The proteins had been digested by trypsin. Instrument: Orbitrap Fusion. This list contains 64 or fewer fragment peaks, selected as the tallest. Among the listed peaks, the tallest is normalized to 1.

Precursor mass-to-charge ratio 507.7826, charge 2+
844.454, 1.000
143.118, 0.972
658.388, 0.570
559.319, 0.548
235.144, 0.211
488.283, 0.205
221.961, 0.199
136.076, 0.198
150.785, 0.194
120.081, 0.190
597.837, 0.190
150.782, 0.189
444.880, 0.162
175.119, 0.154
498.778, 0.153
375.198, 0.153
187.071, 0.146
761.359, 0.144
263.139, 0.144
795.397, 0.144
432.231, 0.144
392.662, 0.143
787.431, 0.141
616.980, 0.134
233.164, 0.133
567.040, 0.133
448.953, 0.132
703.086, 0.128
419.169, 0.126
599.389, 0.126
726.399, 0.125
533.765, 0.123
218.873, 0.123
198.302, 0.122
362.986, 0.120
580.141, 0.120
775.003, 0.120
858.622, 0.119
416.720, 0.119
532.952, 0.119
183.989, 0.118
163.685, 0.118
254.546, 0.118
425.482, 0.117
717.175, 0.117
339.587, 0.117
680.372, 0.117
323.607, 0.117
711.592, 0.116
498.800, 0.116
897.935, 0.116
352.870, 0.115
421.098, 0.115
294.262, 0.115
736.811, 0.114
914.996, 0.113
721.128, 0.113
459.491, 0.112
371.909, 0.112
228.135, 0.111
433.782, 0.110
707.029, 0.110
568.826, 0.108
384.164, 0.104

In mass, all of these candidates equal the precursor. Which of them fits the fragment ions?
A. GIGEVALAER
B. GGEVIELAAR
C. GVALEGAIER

Option A. b and y ions matched in the spectrum: 8 for A, 2 for B and 4 for C.

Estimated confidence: 99%
Fragment annotation:
| m/z | ion |
|---|---|
| 175.12 | y1 |
| 375.20 | y3 |
| 488.28 | y4 |
| 559.32 | y5 |
| 658.39 | y6 |
| 787.43 | y7 |
| 844.45 | y8 |
| 228.14 | b3 |
| 143.12 | a2 |
| 498.78 | precursor-18^2 |